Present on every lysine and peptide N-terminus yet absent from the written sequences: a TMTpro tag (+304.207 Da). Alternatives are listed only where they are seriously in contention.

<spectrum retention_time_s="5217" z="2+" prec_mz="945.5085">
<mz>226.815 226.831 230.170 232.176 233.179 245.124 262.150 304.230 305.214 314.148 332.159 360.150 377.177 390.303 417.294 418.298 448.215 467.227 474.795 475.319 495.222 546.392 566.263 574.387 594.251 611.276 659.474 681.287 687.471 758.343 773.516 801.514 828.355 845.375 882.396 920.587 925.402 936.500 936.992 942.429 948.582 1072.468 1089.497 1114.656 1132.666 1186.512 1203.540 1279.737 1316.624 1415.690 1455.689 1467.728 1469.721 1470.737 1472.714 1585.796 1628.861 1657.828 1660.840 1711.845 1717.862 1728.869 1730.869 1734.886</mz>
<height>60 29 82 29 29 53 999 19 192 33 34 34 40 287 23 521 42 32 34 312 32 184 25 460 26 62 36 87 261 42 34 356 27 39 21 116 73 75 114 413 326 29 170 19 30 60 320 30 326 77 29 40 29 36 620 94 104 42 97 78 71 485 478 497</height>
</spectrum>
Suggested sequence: IGVINFPSFYADSR (prob. 0.99)
PTMs: only the fixed ones
Elemental formula: C82[13C]7H133N19[15N]2O24
Mass error: +0.9 ppm
Matched intensity: 76%
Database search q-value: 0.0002
Precursor neutral mass: 1889.002 Da
Residues the ladder does not order: S13-R14
Peak labels:
ion	m/z
y2-NH3	245.124
y2	262.150
cleaved tag	305.214
internal FPS-H2O	314.148
internal FPS	332.159
y3-NH3	360.150
y3	377.177
a1	390.303
b1	418.298
y4	448.215
b2	475.319
internal PSFY	495.222
a3	546.392
internal PSFYA	566.263
b3	574.387
y5-NH3	594.251
y5	611.276
a4	659.474
internal PSFYAD	681.287
b4	687.471
y6	758.343
a5	773.516
b5	801.514
y7-NH3	828.355
y7	845.375
a6	920.587
y8-NH3	925.402
p-H2O^2+	936.500
p-NH3^2+	936.992
y8	942.429
b6	948.582
y9-NH3	1072.468
y9	1089.497
b8-H2O	1114.656
b8	1132.666
y10-NH3	1186.512
y10	1203.540
b9	1279.737
y11	1316.624
y12	1415.690
y13-NH3	1455.689
y13	1472.714
b12	1628.861

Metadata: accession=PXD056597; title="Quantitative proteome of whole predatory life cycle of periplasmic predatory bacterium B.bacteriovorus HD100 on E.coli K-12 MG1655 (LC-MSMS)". The sample under study is from Bdellovibrio bacteriovorus HD100. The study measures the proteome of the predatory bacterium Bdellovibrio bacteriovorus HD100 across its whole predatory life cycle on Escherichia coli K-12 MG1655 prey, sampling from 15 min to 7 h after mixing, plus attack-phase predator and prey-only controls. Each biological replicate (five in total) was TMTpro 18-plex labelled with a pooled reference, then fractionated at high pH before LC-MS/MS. The sample: strain: HD100 and K-12 MG1655; material: cell pellet; genotype: wild type; medium: Ca/HEPES buffer. Peptides were generated by digestion with trypsin. Acquired on Orbitrap Fusion Lumos.